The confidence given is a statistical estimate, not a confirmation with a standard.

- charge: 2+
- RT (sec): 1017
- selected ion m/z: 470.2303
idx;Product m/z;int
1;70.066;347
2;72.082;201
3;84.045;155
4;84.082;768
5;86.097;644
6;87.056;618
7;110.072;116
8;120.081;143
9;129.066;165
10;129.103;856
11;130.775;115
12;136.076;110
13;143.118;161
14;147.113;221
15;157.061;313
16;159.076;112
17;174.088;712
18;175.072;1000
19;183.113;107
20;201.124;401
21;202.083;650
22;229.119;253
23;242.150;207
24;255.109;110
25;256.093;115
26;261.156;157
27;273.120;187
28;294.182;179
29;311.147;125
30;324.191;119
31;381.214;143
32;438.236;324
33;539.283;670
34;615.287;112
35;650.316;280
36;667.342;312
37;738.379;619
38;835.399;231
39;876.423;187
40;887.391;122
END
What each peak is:
129.103 → y1-H2O+
84.082 → imm. K-NH3
174.088 → a2+
539.283 → y5+
202.083 → b2+
738.379 → y7+
87.056 → a1+
438.236 → y4+
667.342 → y6+
650.316 → y6-NH3+
147.113 → y1+
273.120 → b3+
294.182 → y2+
84.045 → imm. Q-NH3
381.214 → y3+
120.081 → imm. F
256.093 → b3-NH3+
159.076 → int SA
255.109 → b3-H2O+
Ranking:
1. NSAQTGSFK (99%)
Chemical formula: C39H62N12O15; Bond coverage: 7 of 8; Protein match: ATP synthase F(0) complex subunit g, mitochondrial (ATP5MG, O75964); Species: Homo sapiens

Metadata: Biological source: Homo sapiens. Sample details: material: leukemic blasts; clinical group: acute myeloid leukemia; extract: MHC class I peptides. Which protease was used? None; the peptides were measured undigested. Spectrometer: Q Exactive HF.